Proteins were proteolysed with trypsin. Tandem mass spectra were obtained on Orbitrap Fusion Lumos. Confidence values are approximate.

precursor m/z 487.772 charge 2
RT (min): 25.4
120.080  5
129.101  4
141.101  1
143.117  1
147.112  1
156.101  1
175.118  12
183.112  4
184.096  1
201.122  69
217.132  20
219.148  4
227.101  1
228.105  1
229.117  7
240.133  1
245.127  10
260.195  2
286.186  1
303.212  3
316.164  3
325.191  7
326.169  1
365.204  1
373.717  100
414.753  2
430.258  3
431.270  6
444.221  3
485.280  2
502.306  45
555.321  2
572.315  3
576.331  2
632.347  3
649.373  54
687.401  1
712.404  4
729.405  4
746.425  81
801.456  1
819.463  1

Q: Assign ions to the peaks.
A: y6++ at 373.717, y6 at 746.425, a2 at 201.122, y5 at 649.373, y4 at 502.306, int PF-CO at 217.132, y1 at 175.118, int PF at 245.127, b2 at 229.117, y5++ at 325.191, y3 at 431.270, imm. F at 120.080, y6-NH3 at 729.405, int PFA at 316.164, y5-NH3 at 632.347, y7++ at 430.258, int PFAQK at 572.315, int PFAQ at 444.221, y2 at 303.212, y4-NH3 at 485.280, b3 at 326.169, y6-NH3++ at 365.204, y2-NH3 at 286.186

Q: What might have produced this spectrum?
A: DLPFAQKR, probability 99%

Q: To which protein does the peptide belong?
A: Thiol peroxidase (tpx, A5FI25), residues 85 to 92.

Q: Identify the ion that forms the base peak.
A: Identity of m/z 373.717: y6++ - the last 6 residues (PFAQKR), charge 2+.